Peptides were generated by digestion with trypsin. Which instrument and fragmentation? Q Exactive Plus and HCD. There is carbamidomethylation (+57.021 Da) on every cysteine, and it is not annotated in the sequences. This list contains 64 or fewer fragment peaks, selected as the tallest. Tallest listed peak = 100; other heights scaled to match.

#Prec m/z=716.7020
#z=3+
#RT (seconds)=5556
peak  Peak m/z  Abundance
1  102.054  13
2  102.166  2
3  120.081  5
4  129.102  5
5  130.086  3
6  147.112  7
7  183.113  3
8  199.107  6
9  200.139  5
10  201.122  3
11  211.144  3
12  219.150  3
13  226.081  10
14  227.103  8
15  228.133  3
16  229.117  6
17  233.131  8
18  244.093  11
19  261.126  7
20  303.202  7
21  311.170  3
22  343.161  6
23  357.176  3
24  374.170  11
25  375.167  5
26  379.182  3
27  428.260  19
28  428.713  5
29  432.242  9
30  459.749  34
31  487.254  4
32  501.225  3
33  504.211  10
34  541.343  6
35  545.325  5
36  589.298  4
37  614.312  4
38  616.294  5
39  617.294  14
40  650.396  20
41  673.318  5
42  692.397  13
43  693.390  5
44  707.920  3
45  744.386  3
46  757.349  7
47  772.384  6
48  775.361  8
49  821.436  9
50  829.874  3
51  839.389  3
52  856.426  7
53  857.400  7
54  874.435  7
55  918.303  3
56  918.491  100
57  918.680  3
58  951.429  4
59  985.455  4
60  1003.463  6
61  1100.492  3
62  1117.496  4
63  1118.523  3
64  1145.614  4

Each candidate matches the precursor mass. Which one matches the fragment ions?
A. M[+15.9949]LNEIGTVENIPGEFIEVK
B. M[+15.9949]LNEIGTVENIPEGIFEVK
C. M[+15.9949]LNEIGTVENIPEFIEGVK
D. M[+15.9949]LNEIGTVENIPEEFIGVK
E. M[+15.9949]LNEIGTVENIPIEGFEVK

Answer: C
For the b and y ions, the match counts are 12 for A, 13 for B, 16 for C, 14 for D and 12 for E.

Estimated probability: 99%
Peak labels: 147.112: y1, 303.202: y3, 432.242: y4, 545.325: y5, 692.397: y6, 821.436: y7, 918.491: y8, 459.749: y8^2+, 1145.614: y10, 261.126: b2, 375.167: b3, 504.211: b4, 617.294: b5, 775.361: b7, 874.435: b8, 1003.463: b9, 129.102: y1-H2O, 130.086: y1-NH3, 311.170: b3-CH4SO, 757.349: b7-H2O, 856.426: b8-H2O, 857.400: b8-NH3, 985.455: b9-H2O, 1100.492: b10-NH3, 233.131: a2, 589.298: a5, 183.113: int(TV-H2O), 199.107: int(PE-CO), 200.139: int(LN-CO), 201.122: int(TV), 211.144: int(IP), 226.081: int(NE-H2O), 227.103: int(PE), 228.133: int(LN), 229.117: int(VE), 244.093: int(NE), 343.161: int(VEN), 357.176: int(LNE), 374.170: int(PEF), 487.254: int(IPEF), 616.294: int(PEFIE), 673.318: int(PEFIEG), 102.054: E immonium, 120.081: F immonium